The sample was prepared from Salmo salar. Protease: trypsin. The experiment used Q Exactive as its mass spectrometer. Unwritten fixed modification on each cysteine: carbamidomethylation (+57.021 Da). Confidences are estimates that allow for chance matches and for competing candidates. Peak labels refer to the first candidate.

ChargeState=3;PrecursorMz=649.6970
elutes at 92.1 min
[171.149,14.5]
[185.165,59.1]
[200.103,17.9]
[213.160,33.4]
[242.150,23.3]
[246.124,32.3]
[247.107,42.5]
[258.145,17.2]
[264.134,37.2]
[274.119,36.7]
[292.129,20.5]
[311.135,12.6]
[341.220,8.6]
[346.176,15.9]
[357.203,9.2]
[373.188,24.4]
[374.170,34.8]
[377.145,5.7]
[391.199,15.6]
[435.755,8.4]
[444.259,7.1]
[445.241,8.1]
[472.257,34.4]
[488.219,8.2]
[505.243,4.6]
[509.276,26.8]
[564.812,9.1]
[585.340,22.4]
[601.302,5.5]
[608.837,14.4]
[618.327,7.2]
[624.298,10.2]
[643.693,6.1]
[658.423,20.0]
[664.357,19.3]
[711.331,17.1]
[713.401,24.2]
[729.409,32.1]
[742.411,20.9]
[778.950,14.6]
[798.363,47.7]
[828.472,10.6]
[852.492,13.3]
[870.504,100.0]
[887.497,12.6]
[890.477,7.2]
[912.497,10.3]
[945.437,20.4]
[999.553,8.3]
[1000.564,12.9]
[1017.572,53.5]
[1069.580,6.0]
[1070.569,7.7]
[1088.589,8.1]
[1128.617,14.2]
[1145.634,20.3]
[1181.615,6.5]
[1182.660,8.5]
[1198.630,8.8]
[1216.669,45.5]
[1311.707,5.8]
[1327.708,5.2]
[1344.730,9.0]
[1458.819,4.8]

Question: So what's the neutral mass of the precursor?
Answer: In daltons, 1946.069, from (m/z − 1.00728) × 3.

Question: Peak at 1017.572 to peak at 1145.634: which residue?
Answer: Delta = 128.062; match: glutamine (Q) (residue mass 128.059).

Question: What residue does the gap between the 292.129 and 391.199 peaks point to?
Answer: Gap: 99.070 | Match: valine (V) | Residue mass: 99.068

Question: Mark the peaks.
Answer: 658.423 (y5) | 870.504 (y7) | 435.755 (y7(2+)) | 1017.572 (y8) | 1145.634 (y9) | 1216.669 (y10) | 608.837 (y10(2+)) | 1344.730 (y11) | 729.409 (y12(2+)) | 778.950 (y13(2+)) | 828.472 (y14(2+)) | 292.129 (b2) | 391.199 (b3) | 258.145 (y2-H2O) | 852.492 (y7-H2O) | 999.553 (y8-H2O) | 564.812 (y9-NH3(2+)) | 1327.708 (y11-NH3) | 664.357 (y11-NH3(2+)) | 274.119 (b2-H2O) | 373.188 (b3-H2O) | 374.170 (b3-NH3) | 472.257 (b4-H2O) | 585.340 (b5-H2O) | 713.401 (b6-H2O) | 912.497 (b8-H2O) | 264.134 (a2) | 643.693 (parent-H2O(3+)) | 200.103 (int(QA)) | 242.150 (int(LQ)) | 341.220 (int(VLQ))

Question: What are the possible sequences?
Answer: QYVVLQAQFPDRLLEK
P(correct): 99%
Alternative assignments: none in contention
Probably co-isolated: LVAVKDFNLFSSDGYAAK, charge 3, m/z 649.01; its peaks: 213.160 (b2) | 624.298 (y6) | 711.331 (y7) | 798.363 (y8) | 887.497 (b8) | 945.437 (y9)